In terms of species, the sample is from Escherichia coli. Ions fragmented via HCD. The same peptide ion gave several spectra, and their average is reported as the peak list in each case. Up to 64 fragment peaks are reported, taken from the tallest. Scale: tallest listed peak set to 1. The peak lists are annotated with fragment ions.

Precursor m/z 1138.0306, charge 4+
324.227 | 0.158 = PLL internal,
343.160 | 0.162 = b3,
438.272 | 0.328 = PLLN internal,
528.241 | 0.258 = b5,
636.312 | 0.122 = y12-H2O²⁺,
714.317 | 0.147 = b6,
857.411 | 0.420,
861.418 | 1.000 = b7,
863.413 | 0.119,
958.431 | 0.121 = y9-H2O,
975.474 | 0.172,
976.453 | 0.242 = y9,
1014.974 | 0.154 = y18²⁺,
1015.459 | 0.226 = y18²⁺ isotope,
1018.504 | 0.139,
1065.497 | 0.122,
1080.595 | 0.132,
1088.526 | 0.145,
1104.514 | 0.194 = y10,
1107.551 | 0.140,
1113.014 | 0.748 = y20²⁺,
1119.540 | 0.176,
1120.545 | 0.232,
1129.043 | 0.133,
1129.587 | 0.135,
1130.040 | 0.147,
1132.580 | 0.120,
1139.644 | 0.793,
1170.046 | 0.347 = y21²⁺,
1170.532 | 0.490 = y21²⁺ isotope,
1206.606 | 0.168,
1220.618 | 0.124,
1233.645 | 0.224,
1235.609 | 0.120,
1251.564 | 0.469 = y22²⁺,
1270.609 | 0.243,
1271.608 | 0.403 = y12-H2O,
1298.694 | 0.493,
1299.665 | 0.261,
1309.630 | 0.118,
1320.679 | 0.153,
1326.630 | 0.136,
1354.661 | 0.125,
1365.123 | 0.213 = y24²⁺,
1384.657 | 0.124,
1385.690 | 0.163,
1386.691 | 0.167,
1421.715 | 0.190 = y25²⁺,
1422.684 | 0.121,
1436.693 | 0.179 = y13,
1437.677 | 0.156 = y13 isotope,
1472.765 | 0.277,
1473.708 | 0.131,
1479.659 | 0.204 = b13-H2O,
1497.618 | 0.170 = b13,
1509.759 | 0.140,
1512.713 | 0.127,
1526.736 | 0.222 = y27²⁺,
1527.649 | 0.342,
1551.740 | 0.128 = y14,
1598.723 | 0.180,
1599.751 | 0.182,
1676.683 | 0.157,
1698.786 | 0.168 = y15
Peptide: NDINAWFGYDDSVPLLNLYNPVNTDFDFNAKDPANSGPYR [0.90]
Molecular formula: C206H290N52O66
Matched intensity: 49%
Backbone bonds with an ion: 16 of 39
Protein: Ferrichrome outer membrane transporter/phage receptor (fhuA, P06971)
Organism: Escherichia coli
Order not fixed by the main ion series: N1-I3, N4-A5, G8-V13, P14-L15, N17-L18, P21-V22, N23-D25, F28-A30, D32-R40